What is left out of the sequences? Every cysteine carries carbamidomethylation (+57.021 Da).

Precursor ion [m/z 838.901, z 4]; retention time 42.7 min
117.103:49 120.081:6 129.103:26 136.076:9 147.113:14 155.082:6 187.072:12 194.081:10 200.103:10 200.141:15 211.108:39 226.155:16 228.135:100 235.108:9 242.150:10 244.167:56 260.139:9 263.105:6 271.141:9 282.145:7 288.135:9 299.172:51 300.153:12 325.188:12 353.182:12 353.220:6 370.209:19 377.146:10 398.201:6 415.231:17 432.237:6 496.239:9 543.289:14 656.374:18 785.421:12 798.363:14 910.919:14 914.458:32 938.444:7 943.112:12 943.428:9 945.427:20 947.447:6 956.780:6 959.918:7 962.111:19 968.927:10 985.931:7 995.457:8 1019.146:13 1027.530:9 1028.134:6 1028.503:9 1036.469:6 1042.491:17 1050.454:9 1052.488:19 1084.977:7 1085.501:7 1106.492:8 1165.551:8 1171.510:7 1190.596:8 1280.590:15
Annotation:
ion	m/z
y1+ +K	147.113
y2+ +P	244.167
y4+ +GN	415.231
y5+ +Q	543.289
y6+ +L	656.374
y7+ +E	785.421
y8+ +E	914.458
y10+ +YI	1190.596
y26+++	943.112
y27+++ +G	962.111
y30+++ +AAV	1042.491
b2+ +VQ	228.135
b3+ +A	299.172
b4+ +A	370.209
y1-H2O+	129.103
y2-H2O+	226.155
y4-NH3+	398.201
y19-H2O++	1028.503
b2-NH3+	211.108
b3-NH3+	282.145
b4-NH3+	353.182
a2+	200.141
GP internal	155.082
QA internal	200.103
LQ internal	242.150
QAA internal	271.141
AVGP internal	325.188
imm(Y)	136.076
Match: VQAAVGPMTESLGQGQGQAAKDYIEELQGNPK with a potassium ion in place of a proton (+37.956 Da); the site is not settled
Estimated confidence: uncertain

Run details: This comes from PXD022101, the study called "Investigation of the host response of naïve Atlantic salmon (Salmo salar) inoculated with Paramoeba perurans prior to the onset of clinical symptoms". The origin of the sample is Salmo salar. Serum diluted in Tris/SDS buffer, reduced with DTT, FASP clean-up, iodoacetamide alkylation, trypsin digestion, C18 StageTip desalting; 60 min C18 nanoLC gradient, Q Exactive data-dependent top-12 HCD, label-free. Conditions of this sample: material: blood serum. Proteolytic enzyme: trypsin. Instrument: Q Exactive, HCD.